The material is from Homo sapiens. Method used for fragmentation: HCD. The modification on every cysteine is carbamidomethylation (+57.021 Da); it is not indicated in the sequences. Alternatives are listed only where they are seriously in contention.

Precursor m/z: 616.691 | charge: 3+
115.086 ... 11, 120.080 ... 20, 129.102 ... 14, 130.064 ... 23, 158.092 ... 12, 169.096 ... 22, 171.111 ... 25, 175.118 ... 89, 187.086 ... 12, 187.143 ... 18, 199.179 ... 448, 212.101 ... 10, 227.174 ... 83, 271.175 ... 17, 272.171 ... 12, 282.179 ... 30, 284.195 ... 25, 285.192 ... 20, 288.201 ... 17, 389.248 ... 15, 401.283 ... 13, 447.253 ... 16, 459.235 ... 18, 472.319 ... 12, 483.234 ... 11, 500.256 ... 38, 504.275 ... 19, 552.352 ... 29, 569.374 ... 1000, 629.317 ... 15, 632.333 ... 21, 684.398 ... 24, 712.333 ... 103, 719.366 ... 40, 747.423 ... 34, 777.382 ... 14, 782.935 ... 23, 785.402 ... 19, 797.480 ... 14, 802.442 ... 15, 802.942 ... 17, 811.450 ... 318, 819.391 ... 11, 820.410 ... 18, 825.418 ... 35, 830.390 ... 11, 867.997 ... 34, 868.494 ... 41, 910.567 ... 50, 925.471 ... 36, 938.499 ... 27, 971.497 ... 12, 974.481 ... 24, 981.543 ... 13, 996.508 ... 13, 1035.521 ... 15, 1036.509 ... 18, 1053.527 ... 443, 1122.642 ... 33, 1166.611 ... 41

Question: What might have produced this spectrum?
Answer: IIGATNRPDIIDPAILR - very high

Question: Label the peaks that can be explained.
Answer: y1-NH3 = 158.092; int(PA) = 169.096; int(IG) = 171.111; y1 = 175.118; a2 = 199.179; b2 = 227.174; y2-NH3 = 271.175; int(PAI) = 282.179; b3 = 284.195; y5²⁺ = 285.192; y2 = 288.201; y3 = 401.283; y4 = 472.319; y5-NH3 = 552.352; y5 = 569.374; y6 = 684.398; y13²⁺ = 747.423; y14²⁺ = 782.935; y7 = 797.480; y15-H2O²⁺ = 802.442; y15-NH3²⁺ = 802.942; y15²⁺ = 811.450; y16²⁺ = 867.997; y16²⁺ M+1 = 868.494; y8 = 910.567; b9 = 938.499; y10 = 1122.642

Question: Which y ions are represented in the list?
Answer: y1, y2, y3, y4, y5, y6, y7, y8, y10, y13, y14, y15 and y16.

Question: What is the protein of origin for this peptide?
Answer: Transitional endoplasmic reticulum ATPase (VCP, P55072), residues 619 to 635.